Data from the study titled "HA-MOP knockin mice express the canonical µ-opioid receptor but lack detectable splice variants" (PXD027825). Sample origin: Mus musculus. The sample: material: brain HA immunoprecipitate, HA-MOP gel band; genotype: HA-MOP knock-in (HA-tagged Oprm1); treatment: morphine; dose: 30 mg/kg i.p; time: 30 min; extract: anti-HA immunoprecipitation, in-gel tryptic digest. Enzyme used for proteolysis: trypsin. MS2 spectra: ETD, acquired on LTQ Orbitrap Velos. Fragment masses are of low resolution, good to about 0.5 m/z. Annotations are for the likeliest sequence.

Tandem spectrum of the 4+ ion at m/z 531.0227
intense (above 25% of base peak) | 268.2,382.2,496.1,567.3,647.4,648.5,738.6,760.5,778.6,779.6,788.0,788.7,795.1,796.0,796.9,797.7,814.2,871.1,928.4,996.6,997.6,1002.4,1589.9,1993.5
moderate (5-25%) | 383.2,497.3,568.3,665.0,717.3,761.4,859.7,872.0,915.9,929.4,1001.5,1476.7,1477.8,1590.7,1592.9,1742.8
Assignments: 268.2 z2 | 382.2 z3 | 496.1 z4 | 567.3 z5 | 647.4 c5 | 665.0 c17+++ or y17+++ | 738.6 z13++ | 760.5 c6 | 778.6 c13++ | 795.1 z14++ | 814.2 c14++ | 871.1 c15++ | 915.9 z16++ | 928.4 c16++ | 996.6 c17++
ID: QM[Oxidation]LQLLM[Oxidation]NHLANVANNHK
How sure: 99%
Mods: oxidation on M2 and oxidation on M7
Monoisotopic mass: 2120.0619 Da
Matched intensity: 55%
Bonds covered: 9 of 17
Protein: Rho GTPase-activating protein 26 (Arhgap26, Q6ZQ82)
Location: 502-519
Species: Mus musculus
Order not shown by the fragments: Q1-M2, L3-Q4, M7-V13